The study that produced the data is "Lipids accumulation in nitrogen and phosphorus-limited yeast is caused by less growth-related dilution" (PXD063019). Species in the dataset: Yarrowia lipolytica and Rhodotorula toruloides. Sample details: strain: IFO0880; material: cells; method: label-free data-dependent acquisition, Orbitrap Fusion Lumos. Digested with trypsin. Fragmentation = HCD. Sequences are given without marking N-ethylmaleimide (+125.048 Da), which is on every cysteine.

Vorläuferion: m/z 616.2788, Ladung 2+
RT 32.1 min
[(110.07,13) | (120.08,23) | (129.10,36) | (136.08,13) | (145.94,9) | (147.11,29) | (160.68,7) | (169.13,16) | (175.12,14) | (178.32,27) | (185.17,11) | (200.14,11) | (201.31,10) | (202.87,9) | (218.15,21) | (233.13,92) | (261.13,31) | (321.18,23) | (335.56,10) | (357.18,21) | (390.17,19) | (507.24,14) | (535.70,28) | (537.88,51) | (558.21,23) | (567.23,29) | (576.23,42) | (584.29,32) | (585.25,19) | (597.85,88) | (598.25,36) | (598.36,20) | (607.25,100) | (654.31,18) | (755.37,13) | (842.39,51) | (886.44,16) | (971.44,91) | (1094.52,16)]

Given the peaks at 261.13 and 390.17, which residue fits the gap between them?
Between the peaks lies a gap of 129.04, matching glutamate (E), for which the residue mass is 129.04.

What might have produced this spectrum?
#1 M[Oxidation]IESTFADSSK - 0.99

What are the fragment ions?
233.13 = a2; 971.44 = y9; 842.39 = y8; 129.10 = y1-H2O; 584.29 = prec-CH4SO^2; 261.13 = b2; 147.11 = y1; 321.18 = y3; 120.08 = Imm-F; 390.17 = b3; 654.31 = y6; 507.24 = y5; 755.37 = y7

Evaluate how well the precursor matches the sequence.
Since the calculated m/z is 616.2792, the error works out to -0.6 ppm.

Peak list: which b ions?
b2 and b3.